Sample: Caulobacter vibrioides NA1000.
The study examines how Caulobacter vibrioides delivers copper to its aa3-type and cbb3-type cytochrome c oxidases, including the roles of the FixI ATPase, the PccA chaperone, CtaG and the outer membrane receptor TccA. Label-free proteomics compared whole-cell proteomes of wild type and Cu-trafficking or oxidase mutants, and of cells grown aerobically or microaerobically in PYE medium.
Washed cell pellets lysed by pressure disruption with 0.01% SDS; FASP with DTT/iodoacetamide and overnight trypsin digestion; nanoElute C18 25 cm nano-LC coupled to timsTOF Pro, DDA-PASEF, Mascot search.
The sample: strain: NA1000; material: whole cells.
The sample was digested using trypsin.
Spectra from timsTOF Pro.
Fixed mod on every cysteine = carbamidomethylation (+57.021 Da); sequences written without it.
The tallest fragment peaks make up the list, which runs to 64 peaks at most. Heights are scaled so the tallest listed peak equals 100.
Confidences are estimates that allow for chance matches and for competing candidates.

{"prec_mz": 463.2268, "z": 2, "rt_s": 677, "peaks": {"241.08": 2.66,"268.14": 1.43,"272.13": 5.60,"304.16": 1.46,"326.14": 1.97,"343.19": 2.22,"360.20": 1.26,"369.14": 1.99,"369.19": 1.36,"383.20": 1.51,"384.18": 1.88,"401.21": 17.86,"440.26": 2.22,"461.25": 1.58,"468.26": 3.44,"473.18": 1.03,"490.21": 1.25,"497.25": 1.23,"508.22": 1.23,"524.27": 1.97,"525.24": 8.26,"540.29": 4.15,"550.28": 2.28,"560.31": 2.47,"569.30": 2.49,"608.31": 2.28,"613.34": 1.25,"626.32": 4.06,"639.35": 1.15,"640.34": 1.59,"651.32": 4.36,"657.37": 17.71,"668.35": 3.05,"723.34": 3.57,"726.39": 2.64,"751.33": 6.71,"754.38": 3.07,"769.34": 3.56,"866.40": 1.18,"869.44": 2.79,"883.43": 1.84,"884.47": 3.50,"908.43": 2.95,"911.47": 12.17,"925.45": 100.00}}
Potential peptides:
- (pyro)-QEQRPER, 0.99
Mods: cyclisation to pyroglutamate on the N-terminus; Calculated monoisotopic mass: 924.4413 Da; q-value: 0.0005; Protein's organism: Caulobacter vibrioides; Precursor neutral mass: 924.439 Da
Peak identities: parent at 925.45; y_3 at 401.21; b_4 at 525.24; b_6 at 751.33; y_4-NH3 at 540.29; a_6 at 723.34; y_5-NH3 at 668.35; b_2 at 241.08; y_5(2+) at 343.19; b_3 at 369.14; y_3-NH3 at 384.18; y_3-H2O at 383.20; y_2 at 304.16; b_4-NH3 at 508.22